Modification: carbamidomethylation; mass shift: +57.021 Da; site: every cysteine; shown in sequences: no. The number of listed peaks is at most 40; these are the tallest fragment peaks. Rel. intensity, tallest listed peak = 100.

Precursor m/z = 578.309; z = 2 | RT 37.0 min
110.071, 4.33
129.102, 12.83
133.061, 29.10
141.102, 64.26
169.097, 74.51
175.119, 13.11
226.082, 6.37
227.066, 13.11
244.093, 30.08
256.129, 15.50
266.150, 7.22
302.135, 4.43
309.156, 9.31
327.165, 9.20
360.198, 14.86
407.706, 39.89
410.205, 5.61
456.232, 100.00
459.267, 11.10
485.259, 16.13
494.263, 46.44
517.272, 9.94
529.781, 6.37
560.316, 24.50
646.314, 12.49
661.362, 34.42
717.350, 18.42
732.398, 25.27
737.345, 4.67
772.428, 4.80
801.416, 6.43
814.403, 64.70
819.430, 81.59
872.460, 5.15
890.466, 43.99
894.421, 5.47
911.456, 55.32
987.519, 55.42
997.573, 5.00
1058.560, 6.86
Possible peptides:
1. PAPASATTVGAGR | 99%
PTMs: none | Elemental formula: C48H82N16O17 | Intensity explained: 56% | Cleavages seen: 10 of 12 | From protein: Protein transport protein Sec61 subunit beta (DPMN_067779, A0A9D4BLM1) | Location: 2-14 | Precursor neutral mass: 1154.603 Da
Peak labels:
y9	819.430
b2	169.097
a2	141.102
y11	987.519
y11++	494.263
y10	890.466
y7	661.362
y8	732.398
y6	560.316
y11-H2O++	485.259
PAS internal	256.129
y4	360.198
y1	175.119
y5	459.267
APAS internal	327.165
b3	266.150
y12	1058.560
y9-H2O	801.416
y12++	529.781
y10-H2O	872.460

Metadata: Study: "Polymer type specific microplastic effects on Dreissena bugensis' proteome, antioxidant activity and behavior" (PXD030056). The sample under study is from Dreissena rostriformis bugensis. The sample: material: digestive gland. The digest was prepared with trypsin. The experiment used Q Exactive HF-X as its mass spectrometer.